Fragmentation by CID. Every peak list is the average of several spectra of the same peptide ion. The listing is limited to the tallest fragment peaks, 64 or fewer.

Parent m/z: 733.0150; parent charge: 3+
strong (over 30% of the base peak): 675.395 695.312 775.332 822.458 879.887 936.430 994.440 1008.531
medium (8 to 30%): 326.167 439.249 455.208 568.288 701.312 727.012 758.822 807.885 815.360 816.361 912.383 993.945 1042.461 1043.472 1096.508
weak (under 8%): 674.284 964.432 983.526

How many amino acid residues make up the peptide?
The peptide has 19 residues.

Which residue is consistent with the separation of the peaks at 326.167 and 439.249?
Gap: 113.082 | Match: leucine or isoleucine (L/I) | Residue mass: 113.084

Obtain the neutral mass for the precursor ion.
2196.023 Da, calculated as (m/z − 1.00728) × 3.

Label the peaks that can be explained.
674.28: y5
775.33: y6 +T
912.38: y7 +H
1096.51: y9 +AL
701.31: y12^2 +SSM
758.82: y13^2 +D
815.36: y14^2 +I
879.89: y15^2 +E
936.43: y16^2 +I
993.95: y17^2 +D
1042.46: y18^2 +P
695.31: y18^3
326.17: b3 +LPD
439.25: b4 +I
568.29: b5 +E
727.01: p-18^3
455.21: int PDIE
994.44: y17^2 iso1

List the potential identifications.
1. LPDIEIDSSMALHTYC(cam)FGK (high)